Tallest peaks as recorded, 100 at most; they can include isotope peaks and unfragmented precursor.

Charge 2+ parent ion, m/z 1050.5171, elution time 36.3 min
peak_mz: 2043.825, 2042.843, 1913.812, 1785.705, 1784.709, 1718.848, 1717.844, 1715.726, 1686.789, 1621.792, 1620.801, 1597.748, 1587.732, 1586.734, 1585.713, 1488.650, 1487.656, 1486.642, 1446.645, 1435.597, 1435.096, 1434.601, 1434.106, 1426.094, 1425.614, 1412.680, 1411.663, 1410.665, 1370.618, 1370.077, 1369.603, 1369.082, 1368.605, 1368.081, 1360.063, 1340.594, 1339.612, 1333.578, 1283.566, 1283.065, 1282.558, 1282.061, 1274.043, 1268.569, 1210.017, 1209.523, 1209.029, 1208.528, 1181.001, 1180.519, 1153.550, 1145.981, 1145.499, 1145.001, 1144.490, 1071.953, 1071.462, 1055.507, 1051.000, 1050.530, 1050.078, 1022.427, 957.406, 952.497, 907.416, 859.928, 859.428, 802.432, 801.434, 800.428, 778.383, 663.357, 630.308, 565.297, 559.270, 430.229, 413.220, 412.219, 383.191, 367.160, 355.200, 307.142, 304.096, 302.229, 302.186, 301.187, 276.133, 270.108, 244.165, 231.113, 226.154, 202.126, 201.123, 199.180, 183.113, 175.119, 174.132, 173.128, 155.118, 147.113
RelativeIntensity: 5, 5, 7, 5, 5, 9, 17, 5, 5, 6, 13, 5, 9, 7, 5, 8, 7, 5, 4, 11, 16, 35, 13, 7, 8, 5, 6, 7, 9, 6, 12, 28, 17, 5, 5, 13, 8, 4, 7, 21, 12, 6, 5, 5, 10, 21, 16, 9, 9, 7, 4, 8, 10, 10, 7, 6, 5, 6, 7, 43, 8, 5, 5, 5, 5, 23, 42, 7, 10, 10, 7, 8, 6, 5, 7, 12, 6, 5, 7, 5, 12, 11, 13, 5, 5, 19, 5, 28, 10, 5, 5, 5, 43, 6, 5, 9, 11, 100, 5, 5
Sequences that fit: {"PGDLPPLAADFVEDKEVC(+57.02)K": "confident"}
Calculated monoisotopic mass: 2099.0245 Da
Error: -2.3 ppm
Bond coverage: 12 of 18
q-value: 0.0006
Observed mass: 2099.020 Da
Stretches of unproven order: P1-D3, P6-L7, F11-V12, K15-V17
Assignments: 147.11 y1, 270.11 b3, 307.14 y2, 355.20 a4, 383.19 b4, 663.36 y5, 778.38 y6, 859.43 y15²⁺, 859.93 y15²⁺+i, 907.42 y7, 1153.55 y9, 1268.57 y10, 1339.61 y11, 1410.67 y12, 1411.66 y12+i, 1620.80 y14, 1621.79 y14+i, 1717.84 y15, 1718.85 y15+i

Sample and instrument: This sample is of Ursus arctos arctos origin. EDTA plasma denatured with deoxycholate, reduced, alkylated, 50K MWCO filtration, permeate trypsin digested, StageTip desalted; nanoLC (C18, 60 min gradient) Q Exactive HF, data-dependent top-20 HCD, positive mode. Recorded for this sample: material: blood plasma (EDTA); extract: 50K MWCO filter permeate. Digestion of the proteins employed trypsin. The mass spectrometer used was Q Exactive HF, with HCD as the fragmentation method.